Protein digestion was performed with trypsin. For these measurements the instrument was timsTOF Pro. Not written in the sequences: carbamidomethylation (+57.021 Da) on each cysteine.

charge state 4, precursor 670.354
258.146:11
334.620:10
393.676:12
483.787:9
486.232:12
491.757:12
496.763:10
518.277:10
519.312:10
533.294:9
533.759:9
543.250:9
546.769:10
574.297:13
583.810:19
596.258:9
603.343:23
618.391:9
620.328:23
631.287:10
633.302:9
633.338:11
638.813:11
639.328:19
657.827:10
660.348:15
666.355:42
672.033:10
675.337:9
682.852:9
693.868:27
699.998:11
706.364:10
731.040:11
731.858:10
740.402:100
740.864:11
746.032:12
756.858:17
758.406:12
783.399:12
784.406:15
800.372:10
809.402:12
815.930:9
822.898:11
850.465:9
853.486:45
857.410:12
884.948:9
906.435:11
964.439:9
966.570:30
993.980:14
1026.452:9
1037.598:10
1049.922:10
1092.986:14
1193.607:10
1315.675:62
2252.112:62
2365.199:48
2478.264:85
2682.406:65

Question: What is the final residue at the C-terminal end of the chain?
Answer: Lysine [K].

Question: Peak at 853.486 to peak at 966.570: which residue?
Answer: The match is leucine or isoleucine (L/I): gap 113.084, residue mass 113.084.

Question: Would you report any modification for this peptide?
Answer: Modifications to report: none.

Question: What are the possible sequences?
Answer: SILLHKEDNNQADYAIIHNTLQK, very high, 99%

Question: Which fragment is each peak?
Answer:
258.146	y2-NH3
483.787	y8^2
519.312	y9^2
574.297	b10-NH3^2
603.343	y5
693.868	y12^2
740.402	y6
853.486	y7
966.570	y8
993.980	y17^2
1037.598	y9
1193.607	b21-H2O^2
1315.675	y11
2252.112	y19
2365.199	y20
2478.264	y21